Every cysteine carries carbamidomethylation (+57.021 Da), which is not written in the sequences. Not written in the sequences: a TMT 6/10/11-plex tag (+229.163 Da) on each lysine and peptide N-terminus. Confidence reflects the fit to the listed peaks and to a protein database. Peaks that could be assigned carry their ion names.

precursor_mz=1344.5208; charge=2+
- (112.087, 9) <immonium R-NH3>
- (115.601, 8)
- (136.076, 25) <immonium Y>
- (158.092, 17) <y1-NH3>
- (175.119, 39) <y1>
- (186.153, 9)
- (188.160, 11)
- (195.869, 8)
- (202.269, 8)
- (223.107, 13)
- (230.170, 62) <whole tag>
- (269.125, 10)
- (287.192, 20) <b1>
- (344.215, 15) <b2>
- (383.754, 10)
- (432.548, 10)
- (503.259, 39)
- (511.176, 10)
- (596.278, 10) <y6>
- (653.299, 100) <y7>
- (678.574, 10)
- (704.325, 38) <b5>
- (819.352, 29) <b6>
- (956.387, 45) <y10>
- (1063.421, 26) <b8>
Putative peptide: GGMNDDEDFYDEDMGDGGGGSYR [0.90]
Modified residues: only the fixed ones | Mass error: +1.6 ppm | Intensity explained: 75% | Backbone bonds with an ion: 9 of 22 | Organism: Homo sapiens | Order taken from the database: M3-D5, E7-D8, F9-D13, M14-D16, G18-Y22

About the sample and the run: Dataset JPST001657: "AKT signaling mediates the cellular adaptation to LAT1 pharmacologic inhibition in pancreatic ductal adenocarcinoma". Origin (species): Homo sapiens. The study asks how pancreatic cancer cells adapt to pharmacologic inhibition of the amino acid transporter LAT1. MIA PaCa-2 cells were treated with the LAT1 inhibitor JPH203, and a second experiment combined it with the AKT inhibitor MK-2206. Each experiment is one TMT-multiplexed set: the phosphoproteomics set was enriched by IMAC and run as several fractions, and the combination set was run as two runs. Experimental condition: strain: MIA PaCa-2; material: cells. The protease here was trypsin. These spectra were measured on Q Exactive.